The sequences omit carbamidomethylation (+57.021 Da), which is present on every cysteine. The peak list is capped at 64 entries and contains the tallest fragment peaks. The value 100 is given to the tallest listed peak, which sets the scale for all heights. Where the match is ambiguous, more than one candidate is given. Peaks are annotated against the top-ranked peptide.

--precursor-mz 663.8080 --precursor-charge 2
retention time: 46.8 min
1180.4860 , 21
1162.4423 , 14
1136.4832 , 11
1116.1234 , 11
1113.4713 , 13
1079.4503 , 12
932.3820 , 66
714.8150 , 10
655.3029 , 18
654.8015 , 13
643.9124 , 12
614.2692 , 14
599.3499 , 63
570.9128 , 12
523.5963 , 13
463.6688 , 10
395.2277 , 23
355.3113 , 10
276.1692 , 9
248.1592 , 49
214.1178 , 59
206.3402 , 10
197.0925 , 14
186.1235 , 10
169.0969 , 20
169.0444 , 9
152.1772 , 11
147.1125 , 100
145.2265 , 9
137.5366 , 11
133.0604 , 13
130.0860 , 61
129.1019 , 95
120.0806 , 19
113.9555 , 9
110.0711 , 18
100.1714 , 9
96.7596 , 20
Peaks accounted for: 147.11 y1; 248.16 y2; 395.23 y3; 614.27 y10++; 214.12 b2; 932.38 b8; 1079.45 b9; 1180.49 b10; 129.10 y1-H2O; 130.09 y1-NH3; 197.09 b2-NH3; 186.12 a2; 654.80 precursor-H2O++; 120.08 imm. F; 655.30 precursor-H2O++ iso1
Leading candidate: VNASCREDFTK (confident, 99%)
PTMs: only the fixed ones | Molecular formula: C54H87N17O20S | Bond coverage: 5 of 10 | Protein: NADH dehydrogenase [ubiquinone] 1 alpha subcomplex subunit 8 (TRIADDRAFT_7491, B3RMC1) | Position in protein: 63-73 | Measured neutral mass: 1325.601 Da | Order taken from the database: A3-D8

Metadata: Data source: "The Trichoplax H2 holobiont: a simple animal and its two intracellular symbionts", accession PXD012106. Sample organism: Trichoplax sp. H2. Sample conditions: material: whole animals. The proteins were cleaved with trypsin. Precursors were fragmented using HCD; instrument: Q Exactive.